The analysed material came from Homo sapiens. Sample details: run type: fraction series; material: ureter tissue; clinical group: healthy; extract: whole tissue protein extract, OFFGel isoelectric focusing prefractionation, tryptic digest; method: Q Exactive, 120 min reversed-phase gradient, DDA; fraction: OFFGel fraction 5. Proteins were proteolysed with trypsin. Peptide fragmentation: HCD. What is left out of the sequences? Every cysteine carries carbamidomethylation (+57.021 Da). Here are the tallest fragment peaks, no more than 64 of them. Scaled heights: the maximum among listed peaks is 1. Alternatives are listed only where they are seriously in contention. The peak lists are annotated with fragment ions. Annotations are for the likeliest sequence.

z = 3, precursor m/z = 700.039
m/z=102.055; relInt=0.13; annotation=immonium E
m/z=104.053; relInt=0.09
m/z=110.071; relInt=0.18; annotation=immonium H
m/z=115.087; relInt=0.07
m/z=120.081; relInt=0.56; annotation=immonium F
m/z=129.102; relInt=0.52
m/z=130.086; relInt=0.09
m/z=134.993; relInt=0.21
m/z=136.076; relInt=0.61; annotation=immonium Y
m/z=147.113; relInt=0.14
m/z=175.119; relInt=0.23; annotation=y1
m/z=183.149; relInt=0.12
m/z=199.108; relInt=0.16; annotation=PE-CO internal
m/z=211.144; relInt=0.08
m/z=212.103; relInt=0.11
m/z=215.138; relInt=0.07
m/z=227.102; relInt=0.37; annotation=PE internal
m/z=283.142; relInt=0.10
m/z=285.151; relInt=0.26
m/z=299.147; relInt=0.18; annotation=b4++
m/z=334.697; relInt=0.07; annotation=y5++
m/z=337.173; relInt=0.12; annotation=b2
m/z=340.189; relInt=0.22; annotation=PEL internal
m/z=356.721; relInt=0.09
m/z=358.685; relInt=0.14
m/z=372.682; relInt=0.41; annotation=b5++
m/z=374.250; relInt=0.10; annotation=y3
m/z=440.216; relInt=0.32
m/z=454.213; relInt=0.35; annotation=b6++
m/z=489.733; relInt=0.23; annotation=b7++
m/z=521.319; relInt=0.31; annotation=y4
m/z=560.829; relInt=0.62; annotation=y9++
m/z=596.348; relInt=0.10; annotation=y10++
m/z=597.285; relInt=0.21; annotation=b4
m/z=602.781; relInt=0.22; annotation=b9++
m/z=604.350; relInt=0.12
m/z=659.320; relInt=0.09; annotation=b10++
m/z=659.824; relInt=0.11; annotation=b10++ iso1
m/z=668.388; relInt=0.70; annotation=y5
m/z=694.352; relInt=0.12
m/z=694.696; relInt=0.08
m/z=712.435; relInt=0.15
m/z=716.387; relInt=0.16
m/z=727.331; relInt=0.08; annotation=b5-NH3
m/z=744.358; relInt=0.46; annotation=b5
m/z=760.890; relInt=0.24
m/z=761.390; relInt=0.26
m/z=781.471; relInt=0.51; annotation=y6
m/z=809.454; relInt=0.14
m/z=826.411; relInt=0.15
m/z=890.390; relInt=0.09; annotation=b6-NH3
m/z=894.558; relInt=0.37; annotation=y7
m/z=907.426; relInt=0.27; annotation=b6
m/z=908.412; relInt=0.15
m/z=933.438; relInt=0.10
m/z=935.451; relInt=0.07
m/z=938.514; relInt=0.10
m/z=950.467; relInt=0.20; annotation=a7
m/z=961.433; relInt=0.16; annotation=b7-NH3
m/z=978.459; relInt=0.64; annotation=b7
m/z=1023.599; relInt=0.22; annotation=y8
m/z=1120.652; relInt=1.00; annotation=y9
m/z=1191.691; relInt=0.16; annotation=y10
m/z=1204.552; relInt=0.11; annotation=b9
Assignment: (carb)-RHPYFYAPELLFFAKR (prob. 99%)
Modified residues: carbamylation on the N-terminus
Formula: C103H144N26O22
Calculated mass: 2097.0949 Da
Backbone bonds with an ion: 12 of 15
Protein's organism: Homo sapiens